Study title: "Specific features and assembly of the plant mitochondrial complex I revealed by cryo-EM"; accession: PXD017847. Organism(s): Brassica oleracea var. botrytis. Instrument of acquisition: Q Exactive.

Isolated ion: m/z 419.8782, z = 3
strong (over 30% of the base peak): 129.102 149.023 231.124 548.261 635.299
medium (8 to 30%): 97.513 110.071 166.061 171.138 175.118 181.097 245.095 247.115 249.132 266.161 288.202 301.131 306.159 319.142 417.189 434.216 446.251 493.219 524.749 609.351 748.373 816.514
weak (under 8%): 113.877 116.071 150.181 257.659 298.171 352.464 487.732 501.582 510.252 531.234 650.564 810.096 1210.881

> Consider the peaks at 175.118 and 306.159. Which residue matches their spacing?
The peaks are 131.041 apart, matching methionine (M) with residue mass 131.040.

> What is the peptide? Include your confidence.
KHPM(ox)LSNQMR
Reliability: confident

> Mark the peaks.
- imm. H, 110.071
- y1, 175.118
- b4-17(2+), 247.115
- b2-17, 249.132
- b2, 266.161
- y2, 306.159
- y3-17, 417.189
- y3, 434.216
- b4-64, 446.251
- y8-18(2+), 487.732
- b4-17, 493.219
- b4, 510.252
- y4-17, 531.234
- y4, 548.261
- y5, 635.299
- y6, 748.373

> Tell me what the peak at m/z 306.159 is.
m/z 306.159 is labelled y2, which refers to the last 2 residues (MR), charge 1+.